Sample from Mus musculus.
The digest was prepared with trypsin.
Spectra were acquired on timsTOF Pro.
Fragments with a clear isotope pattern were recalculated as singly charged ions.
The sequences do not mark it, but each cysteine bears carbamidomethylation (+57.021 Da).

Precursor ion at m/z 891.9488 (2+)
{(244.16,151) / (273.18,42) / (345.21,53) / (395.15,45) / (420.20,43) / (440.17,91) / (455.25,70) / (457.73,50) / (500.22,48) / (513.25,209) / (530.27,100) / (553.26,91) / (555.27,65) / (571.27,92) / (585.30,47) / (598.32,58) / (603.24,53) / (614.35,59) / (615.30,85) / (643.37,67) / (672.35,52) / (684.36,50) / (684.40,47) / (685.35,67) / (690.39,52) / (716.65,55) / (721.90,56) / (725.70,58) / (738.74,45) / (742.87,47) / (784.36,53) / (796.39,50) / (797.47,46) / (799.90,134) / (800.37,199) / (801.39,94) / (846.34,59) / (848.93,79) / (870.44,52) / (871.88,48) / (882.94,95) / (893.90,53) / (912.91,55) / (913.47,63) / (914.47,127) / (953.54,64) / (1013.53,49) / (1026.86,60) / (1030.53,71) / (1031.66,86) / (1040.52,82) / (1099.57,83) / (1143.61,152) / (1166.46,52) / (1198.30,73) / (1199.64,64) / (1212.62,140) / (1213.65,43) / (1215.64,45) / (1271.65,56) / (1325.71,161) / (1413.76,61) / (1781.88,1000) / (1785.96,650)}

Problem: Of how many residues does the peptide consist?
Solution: It contains 15 residues.

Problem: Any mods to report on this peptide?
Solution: Yes, this peptide has deamidation on N4.

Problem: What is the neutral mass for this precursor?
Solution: Multiplying (m/z − 1.00728) by 2 gives a neutral mass of 1781.883 Da.

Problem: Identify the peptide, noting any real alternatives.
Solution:
- SPSN(deam)AILWLWTSHNR | probable

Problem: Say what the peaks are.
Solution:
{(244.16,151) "n/a" / (273.18,42) "n/a" / (345.21,53) "n/a" / (395.15,45) "n/a" / (420.20,43) "n/a" / (440.17,91) "b5-H2O" / (455.25,70) "n/a" / (457.73,50) "n/a" / (500.22,48) "n/a" / (513.25,209) "y4" / (530.27,100) "n/a" / (553.26,91) "b6-H2O" / (555.27,65) "n/a" / (571.27,92) "b6" / (585.30,47) "n/a" / (598.32,58) "n/a" / (603.24,53) "n/a" / (614.35,59) "n/a" / (615.30,85) "n/a" / (643.37,67) "n/a" / (672.35,52) "n/a" / (684.36,50) "b7" / (684.40,47) "n/a" / (685.35,67) "n/a" / (690.39,52) "n/a" / (716.65,55) "n/a" / (721.90,56) "n/a" / (725.70,58) "n/a" / (738.74,45) "n/a" / (742.87,47) "n/a" / (784.36,53) "n/a" / (796.39,50) "b14-NH3(2+)" / (797.47,46) "n/a" / (799.90,134) "y13(2+)" / (800.37,199) "y6" / (801.39,94) "n/a" / (846.34,59) "n/a" / (848.93,79) "n/a" / (870.44,52) "b8" / (871.88,48) "n/a" / (882.94,95) "precursor-H2O(2+)" / (893.90,53) "n/a" / (912.91,55) "n/a" / (913.47,63) "y7" / (914.47,127) "n/a" / (953.54,64) "n/a" / (1013.53,49) "n/a" / (1026.86,60) "n/a" / (1030.53,71) "n/a" / (1031.66,86) "n/a" / (1040.52,82) "n/a" / (1099.57,83) "y8" / (1143.61,152) "n/a" / (1166.46,52) "n/a" / (1198.30,73) "n/a" / (1199.64,64) "n/a" / (1212.62,140) "y9" / (1213.65,43) "n/a" / (1215.64,45) "n/a" / (1271.65,56) "n/a" / (1325.71,161) "y10" / (1413.76,61) "n/a" / (1781.88,1000) "n/a" / (1785.96,650) "n/a"}

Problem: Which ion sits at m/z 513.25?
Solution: Peak at m/z 513.25, assigned y4: the last 4 residues (SHNR), charge 1+.

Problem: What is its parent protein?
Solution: Sulfhydryl oxidase 1 (Qsox1, Q8BND5), residues 472 to 486.